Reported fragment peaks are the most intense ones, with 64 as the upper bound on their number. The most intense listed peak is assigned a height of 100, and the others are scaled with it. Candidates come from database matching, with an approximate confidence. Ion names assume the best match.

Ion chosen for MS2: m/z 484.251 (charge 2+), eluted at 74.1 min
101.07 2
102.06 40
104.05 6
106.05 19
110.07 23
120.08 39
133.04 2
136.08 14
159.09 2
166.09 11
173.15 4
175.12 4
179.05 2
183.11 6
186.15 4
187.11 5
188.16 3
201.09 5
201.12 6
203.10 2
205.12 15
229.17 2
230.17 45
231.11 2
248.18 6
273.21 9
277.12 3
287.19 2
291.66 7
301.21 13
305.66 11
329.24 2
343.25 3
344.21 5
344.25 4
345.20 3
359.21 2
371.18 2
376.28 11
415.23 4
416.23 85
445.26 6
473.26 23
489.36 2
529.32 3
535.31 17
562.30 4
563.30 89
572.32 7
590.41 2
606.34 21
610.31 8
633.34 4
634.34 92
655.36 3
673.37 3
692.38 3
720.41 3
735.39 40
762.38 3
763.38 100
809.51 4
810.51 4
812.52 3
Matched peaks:
imm. E	102.06
y1	106.05
imm. F	120.08
y2-H2O	187.11
internal-AE	201.09
y2	205.12
whole tag	230.17
a1	273.21
b1	301.21
b2	416.23
a3	535.31
b3	563.30
a4	606.34
b4	634.34
a5	735.39
b5	763.38
Peptide matches:
  (+229.16)-ADFAEVS	98%
Modifications: a TMT 6/10/11-plex tag on the N-terminus; Chemical formula: C40[13C]4H67N8[15N]O15; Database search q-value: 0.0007; Protein's organism: Equus caballus; Measured neutral mass: 966.487 Da; Specificity: one end was not made by the enzyme; Residues whose order the peaks leave open: none

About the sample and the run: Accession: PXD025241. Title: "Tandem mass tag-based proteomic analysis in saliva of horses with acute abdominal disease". Sample organism: Equus caballus. Recorded for this sample: material: saliva; mixed conditions: acute abdominal disease and healthy horses with pooled internal standard. The protease used was trypsin. Data were collected on Q Exactive Plus.